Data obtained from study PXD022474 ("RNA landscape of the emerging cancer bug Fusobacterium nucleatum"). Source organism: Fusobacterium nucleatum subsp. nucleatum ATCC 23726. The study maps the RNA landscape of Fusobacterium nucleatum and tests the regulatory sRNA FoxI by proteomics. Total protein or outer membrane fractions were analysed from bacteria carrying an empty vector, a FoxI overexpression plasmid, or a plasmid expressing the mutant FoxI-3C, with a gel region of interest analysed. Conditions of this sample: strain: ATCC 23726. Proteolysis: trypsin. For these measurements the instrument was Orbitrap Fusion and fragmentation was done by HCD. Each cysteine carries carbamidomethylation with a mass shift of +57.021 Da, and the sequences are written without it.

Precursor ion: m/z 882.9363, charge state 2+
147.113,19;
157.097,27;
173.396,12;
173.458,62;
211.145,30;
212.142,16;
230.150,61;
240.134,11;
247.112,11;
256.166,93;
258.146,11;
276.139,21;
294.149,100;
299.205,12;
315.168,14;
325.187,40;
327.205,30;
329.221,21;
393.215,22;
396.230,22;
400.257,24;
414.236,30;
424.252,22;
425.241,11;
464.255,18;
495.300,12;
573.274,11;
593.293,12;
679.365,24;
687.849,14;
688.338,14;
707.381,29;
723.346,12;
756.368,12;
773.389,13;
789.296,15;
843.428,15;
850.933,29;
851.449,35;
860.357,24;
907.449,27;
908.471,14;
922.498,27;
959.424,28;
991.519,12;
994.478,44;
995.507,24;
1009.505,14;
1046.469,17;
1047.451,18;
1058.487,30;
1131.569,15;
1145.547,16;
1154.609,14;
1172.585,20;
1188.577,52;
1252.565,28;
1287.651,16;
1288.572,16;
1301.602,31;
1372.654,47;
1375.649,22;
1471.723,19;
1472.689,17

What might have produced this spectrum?
GVVASVGHSGASYEAVM(+15.99)K (secure, 99%)

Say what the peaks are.
y1 147.113, b2 157.097, y2-64 230.150, VAS-18 internal 240.134, VM(+15.99) internal 247.112, b3 256.166, VAS internal 258.146, y2-18 276.139, y2 294.149, ASVG internal 315.168, b4 327.205, y3-64 329.221, y3 393.215, b5-18 396.230, y4-64 400.257, b5 414.236, y4 464.255, b6-18 495.300, y5 593.293, b8 707.381, y6 756.368, p-64^2 850.933, b10 851.449, y9-64 907.449, b12 1009.505, y10 1058.487, b13 1172.585, y12 1252.565, b14 1301.602, b15 1372.654, b16 1471.723